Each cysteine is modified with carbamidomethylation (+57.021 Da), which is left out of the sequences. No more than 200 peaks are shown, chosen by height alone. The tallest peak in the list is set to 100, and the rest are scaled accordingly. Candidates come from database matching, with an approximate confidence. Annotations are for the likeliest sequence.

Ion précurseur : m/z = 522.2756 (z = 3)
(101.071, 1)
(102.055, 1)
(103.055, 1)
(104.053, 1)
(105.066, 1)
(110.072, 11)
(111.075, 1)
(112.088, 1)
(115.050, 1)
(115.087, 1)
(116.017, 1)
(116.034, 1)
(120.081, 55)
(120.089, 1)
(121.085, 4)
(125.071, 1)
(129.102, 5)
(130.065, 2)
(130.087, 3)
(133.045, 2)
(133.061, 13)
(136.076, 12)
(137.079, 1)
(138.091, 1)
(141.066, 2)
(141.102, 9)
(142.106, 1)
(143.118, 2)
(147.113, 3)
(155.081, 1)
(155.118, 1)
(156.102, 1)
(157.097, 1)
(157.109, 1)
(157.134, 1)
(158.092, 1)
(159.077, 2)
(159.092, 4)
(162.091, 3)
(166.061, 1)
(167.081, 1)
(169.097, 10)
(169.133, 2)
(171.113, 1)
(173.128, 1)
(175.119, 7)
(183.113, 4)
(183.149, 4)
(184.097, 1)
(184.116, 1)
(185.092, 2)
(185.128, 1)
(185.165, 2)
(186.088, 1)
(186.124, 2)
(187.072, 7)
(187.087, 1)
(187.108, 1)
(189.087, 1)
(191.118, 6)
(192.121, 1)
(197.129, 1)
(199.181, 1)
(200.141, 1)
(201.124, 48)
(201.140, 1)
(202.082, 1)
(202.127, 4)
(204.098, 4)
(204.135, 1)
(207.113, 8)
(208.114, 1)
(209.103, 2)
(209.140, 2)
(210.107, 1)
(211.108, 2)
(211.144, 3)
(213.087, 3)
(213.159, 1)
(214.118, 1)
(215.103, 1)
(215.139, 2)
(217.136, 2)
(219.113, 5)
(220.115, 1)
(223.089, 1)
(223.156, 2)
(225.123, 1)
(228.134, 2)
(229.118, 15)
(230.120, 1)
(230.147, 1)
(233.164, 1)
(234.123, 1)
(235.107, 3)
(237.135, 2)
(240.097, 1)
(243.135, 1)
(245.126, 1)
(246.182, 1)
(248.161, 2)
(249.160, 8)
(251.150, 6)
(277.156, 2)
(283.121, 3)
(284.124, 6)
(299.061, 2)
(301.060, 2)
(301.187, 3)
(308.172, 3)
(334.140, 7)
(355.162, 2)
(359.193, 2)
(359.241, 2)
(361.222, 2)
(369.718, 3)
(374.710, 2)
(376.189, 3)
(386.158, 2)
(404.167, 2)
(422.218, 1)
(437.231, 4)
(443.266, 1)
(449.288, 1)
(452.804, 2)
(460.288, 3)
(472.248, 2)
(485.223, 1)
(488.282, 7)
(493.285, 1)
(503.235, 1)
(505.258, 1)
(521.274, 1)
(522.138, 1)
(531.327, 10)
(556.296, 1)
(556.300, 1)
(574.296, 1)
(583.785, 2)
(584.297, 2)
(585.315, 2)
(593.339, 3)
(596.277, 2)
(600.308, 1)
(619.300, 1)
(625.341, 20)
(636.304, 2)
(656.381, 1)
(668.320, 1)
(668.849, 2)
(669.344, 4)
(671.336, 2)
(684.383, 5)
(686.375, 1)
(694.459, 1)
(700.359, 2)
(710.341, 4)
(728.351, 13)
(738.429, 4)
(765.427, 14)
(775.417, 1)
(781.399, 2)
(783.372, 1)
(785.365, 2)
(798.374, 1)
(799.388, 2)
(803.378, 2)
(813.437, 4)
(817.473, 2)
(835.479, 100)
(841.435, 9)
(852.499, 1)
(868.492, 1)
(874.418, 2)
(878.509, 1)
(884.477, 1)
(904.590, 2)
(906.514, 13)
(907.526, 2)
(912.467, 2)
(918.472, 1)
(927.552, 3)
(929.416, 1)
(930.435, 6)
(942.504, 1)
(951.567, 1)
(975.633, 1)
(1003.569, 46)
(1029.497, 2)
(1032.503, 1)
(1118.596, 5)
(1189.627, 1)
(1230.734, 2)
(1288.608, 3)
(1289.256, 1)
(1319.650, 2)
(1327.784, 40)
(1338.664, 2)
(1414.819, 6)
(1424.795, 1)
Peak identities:
- immonium E, 102.06
- immonium H, 110.07
- immonium H 13C, 111.08
- immonium R-NH3, 112.09
- immonium F, 120.08
- immonium F 13C, 121.09
- internal-PA-CO, 141.10
- internal-PA-CO 13C, 142.11
- y1-H2O, 157.11
- internal-AI-CO, 157.13
- y1-NH3, 158.09
- internal-AD-CO, 159.08
- internal-PA, 169.10
- y1, 175.12
- internal-PL-CO, 183.15
- internal-DP-CO, 185.09
- internal-AI, 185.13
- internal-AD, 187.07
- internal-FA-CO, 191.12
- internal-FA-CO 13C, 192.12
- a2, 201.12
- a2 13C, 202.13
- b2-H2O, 211.11
- internal-PL, 211.14
- internal-DP, 213.09
- internal-FA, 219.11
- internal-FA 13C, 220.12
- internal-LH-CO, 223.16
- b2, 229.12
- b2 13C, 230.12
- internal-LH, 251.15
- internal-ADP, 284.12
- internal-FAD, 334.14
- internal-ADPA, 355.16
- y3, 359.24
- y6^2, 369.72
- b3, 376.19
- y4, 488.28
- y9-H2O^2, 493.29
- y5, 625.34
- y12^2, 668.85
- y6, 738.43
- y7-H2O, 817.47
- y7, 835.48
- y8, 906.51
- y9, 1003.57
- y10, 1118.60
- y11, 1189.63
Interpretation: DLFADPAPLHEAIR - 0.99
Modifications: none | Chemical formula: C71H109N19O21 | Precursor error: +0.3 ppm | Bonds covered: 11 of 13 | Organism: Trypanosoma brucei

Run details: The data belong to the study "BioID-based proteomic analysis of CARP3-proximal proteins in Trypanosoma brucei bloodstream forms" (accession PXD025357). The sample material stems from Trypanosoma brucei. Sample conditions: material: cells; time: bloodstream form. Enzymatic digestion was performed using trypsin. Which instrument? Q Exactive. Fragment m/z values are singly charged equivalents where a charge could be assigned, and as recorded otherwise.